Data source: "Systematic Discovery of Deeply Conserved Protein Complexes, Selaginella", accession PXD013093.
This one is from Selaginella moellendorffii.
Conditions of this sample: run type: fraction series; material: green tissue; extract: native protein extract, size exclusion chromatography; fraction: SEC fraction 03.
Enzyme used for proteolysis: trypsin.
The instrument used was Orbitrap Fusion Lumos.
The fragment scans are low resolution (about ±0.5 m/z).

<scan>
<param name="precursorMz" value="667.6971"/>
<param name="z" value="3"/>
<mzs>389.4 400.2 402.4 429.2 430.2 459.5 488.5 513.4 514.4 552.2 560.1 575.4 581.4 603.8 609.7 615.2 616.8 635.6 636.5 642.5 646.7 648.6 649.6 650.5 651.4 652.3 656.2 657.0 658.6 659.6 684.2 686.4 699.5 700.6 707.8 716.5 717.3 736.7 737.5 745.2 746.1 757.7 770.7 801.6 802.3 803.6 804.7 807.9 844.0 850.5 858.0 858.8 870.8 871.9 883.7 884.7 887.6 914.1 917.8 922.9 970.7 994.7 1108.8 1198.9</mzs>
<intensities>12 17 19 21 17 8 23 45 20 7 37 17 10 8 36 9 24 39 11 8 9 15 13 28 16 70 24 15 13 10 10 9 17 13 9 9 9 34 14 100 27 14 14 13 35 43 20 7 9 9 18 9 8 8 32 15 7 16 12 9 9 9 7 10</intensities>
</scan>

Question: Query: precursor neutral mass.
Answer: Multiplying (m/z − 1.00728) by 3 gives a neutral mass of 2000.069 Da.

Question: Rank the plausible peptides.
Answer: SAQLIGEAISNNPAFVTLR
Conf.: 0.99

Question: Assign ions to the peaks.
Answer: y3+ (389.4); y7++ (402.4); y8++ (459.5); y4+ (488.5); b5+ (513.4); b5+ 13C (514.4); y10++ (560.1); y11++ (616.8); y5+ (635.6); y5+ 13C (636.5); b13++ (648.6); y12++ (652.3); b14++ (684.2); b7+ (699.5); y13++ (716.5); y14++ (745.2); b15++ (757.7); b8+ (770.7); y15++ (801.6); y7+ (803.6); y7+ 13C (804.7); b9+ (883.7); b9+ 13C (884.7); b18++ (914.1); y8+ (917.8); b10+ (970.7); b12+ (1198.9)

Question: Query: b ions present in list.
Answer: b5, b7, b8, b9, b10, b12, b13, b14, b15 and b18.

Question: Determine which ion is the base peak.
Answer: The ion y14++ gives the peak at m/z 745.2; it corresponds to the last 14 residues (GEAISNNPAFVTLR), charge 2+.